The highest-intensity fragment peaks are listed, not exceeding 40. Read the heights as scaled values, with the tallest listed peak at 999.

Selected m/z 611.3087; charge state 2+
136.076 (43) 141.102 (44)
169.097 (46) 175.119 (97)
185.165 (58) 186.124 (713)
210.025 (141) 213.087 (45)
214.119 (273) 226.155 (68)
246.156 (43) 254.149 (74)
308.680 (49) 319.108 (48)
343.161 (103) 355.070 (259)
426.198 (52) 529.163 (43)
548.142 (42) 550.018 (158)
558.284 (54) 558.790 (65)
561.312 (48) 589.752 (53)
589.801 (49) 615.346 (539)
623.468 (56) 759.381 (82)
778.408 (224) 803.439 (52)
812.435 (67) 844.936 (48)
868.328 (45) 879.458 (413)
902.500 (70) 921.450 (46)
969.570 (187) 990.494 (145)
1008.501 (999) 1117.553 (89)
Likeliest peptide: NVETYPELTR
Probability: 0.99
Modified residues: none | Elemental formula: C53H84N14O19 | Precursor error: -0.7 ppm | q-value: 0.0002 | Source protein: Glycosyl transferase (cbdbA1071, A0A916NVG4) | Organism: Dehalococcoides mccartyi
Annotated peaks:
| m/z | ion |
|---|---|
| 175.119 | y1+ |
| 615.346 | y5+ |
| 778.408 | y6+ |
| 879.458 | y7+ |
| 1008.501 | y8+ |
| 214.119 | b2+ |
| 343.161 | b3+ |
| 990.494 | y8-H2O+ |
| 426.198 | b4-H2O+ |
| 186.124 | a2+ |
| 136.076 | imm(Y) |

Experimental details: Species of origin: Dehalococcoides mccartyi CBDB1. The sample: strain: CBDB1; material: cells; medium: carbonate-buffered synthetic medium with acetate, hydrogen and 1,2,3-trichlorobenzene. The protease used was trypsin.